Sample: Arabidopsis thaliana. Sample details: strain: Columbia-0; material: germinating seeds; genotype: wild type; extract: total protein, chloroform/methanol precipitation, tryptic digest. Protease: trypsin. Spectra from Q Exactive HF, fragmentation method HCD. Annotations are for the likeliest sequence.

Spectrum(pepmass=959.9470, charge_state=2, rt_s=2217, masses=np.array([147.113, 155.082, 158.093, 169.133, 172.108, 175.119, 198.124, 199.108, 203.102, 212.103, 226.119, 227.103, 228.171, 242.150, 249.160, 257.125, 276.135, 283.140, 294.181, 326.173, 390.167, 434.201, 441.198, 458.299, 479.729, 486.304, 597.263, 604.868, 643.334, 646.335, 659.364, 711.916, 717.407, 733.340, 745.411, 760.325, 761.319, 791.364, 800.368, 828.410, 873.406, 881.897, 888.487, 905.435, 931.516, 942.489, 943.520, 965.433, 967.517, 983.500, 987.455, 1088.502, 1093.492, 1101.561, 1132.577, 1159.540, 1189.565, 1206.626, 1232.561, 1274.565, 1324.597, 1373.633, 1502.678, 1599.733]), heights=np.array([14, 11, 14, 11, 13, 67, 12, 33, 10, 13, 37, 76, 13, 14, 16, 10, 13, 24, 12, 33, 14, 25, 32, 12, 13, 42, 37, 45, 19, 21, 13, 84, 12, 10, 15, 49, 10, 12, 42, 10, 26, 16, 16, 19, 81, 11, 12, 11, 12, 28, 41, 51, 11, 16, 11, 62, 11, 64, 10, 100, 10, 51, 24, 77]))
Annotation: [(158.093, "y1-NH3"), (175.119, "y1"), (326.173, "int. PEV"), (390.167, "int. YPE"), (434.201, "y4"), (441.198, "int. PEVD"), (597.263, "y5"), (760.325, "y6"), (791.364, "y14-H2O++"), (800.368, "y14++"), (873.406, "y7"), (881.897, "y15++"), (987.455, "y8"), (1088.502, "y9"), (1159.540, "y10"), (1274.565, "y11"), (1373.633, "y12"), (1502.678, "y13"), (1599.733, "y14")]
Candidates:
#1 GVYPEVDATNLYYGSDR: confident
Modified residues: none
Elemental formula: C85H123N21O30
Calculated monoisotopic mass: 1917.8745 Da
Share of listed intensity explained: 45%
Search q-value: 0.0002
Observed mass: 1917.879 Da